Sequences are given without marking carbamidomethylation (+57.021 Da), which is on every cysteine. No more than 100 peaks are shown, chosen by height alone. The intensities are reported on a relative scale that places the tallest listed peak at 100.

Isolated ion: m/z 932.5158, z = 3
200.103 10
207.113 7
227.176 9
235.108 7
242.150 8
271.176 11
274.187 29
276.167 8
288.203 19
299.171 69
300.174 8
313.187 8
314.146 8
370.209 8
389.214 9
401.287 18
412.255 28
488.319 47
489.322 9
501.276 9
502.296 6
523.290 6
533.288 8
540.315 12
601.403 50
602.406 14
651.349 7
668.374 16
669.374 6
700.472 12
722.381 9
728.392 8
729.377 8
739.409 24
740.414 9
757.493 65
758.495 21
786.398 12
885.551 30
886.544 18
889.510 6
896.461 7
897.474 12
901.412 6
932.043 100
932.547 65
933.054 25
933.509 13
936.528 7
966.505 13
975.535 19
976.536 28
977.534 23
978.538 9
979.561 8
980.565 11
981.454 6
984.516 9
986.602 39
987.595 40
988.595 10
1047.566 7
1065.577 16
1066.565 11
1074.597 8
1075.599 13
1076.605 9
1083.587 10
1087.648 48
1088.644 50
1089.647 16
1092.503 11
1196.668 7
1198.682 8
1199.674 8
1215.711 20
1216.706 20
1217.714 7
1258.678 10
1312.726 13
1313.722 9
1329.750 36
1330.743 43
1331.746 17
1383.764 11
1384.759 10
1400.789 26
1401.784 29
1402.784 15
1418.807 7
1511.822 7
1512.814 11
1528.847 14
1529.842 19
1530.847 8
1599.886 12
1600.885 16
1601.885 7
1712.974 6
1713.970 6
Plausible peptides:
1. ANILQQAGTSVLAQANQTTQGVLSLLR - near certain, 99%
Mods: none
Elemental formula: C119H207N37O40
Monoisotopic mass: 2794.5301 Da
Precursor mass error: -1.6 ppm
Protein: Flagellin (fliC, Q0JYN2)
Location: 409-435
Taxon: Cupriavidus necator
Precursor neutral mass: 2794.526 Da
Order not fixed by the main ion series: A1-I3, G8-T9, L26-R27
Peak labels: 288.203 is y2 | 401.287 is y3 | 488.319 is y4 | 601.403 is y5 | 700.472 is y6 | 757.493 is y7 | 885.551 is y8 | 986.602 is y9 | 1087.648 is y10 | 1215.711 is y11 | 1329.750 is y12 | 1400.789 is y13 | 1528.847 is y14 | 1599.886 is y15 | 1712.974 is y16 | 299.171 is b3 | 412.255 is b4 | 540.315 is b5 | 668.374 is b6 | 739.409 is b7 | 897.474 is b9 | 984.516 is b10 | 1083.587 is b11 | 1196.668 is b12 | 1198.682 is y11-NH3 | 1312.726 is y12-NH3 | 1383.764 is y13-NH3 | 1511.822 is y14-NH3 | 523.290 is b5-NH3 | 651.349 is b6-NH3 | 722.381 is b7-NH3 | 966.505 is b10-H2O | 1065.577 is b11-H2O | 271.176 is a3 | 200.103 is internal QA | 227.176 is internal IL | 242.150 is internal LQ | 313.187 is internal LAQ | 314.146 is internal QAN | 370.209 is internal LQQ | 300.174 is b3 isotope | 489.322 is y4 isotope | 602.406 is y5 isotope | 669.374 is b6 isotope | 740.414 is b7 isotope | 758.495 is y7 isotope | 1088.644 is y10 isotope | 1089.647 is y10 2nd isotope | 1216.706 is y11 isotope | 1217.714 is y11 2nd isotope | 1313.722 is y12-NH3 isotope | 1330.743 is y12 isotope | 1331.746 is y12 2nd isotope | 1384.759 is y13-NH3 isotope | 1401.784 is y13 isotope | 1402.784 is y13 2nd isotope | 1512.814 is y14-NH3 isotope | 1529.842 is y14 isotope | 1530.847 is y14 2nd isotope | 1600.885 is y15 isotope | 1601.885 is y15 2nd isotope | 1713.970 is y16 isotope

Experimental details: Sample origin: Cupriavidus necator H16. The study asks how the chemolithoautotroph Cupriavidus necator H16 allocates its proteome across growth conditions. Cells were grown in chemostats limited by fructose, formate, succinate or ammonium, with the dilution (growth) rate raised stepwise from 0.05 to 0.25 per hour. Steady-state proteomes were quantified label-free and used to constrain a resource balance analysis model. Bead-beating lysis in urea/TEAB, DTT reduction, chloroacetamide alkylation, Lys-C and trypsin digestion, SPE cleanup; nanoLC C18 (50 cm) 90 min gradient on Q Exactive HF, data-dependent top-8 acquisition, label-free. Conditions of this sample: strain: H16 (DSM 428); genome: GCA_000009285.2; material: whole cells; setting: chemostat steady state; medium: minimal medium, ammonium limitation (fructose carbon source); dilution rate: 0.20 per hour. The protease used was trypsin. Note that the data were acquired on Q Exactive HF with HCD fragmentation.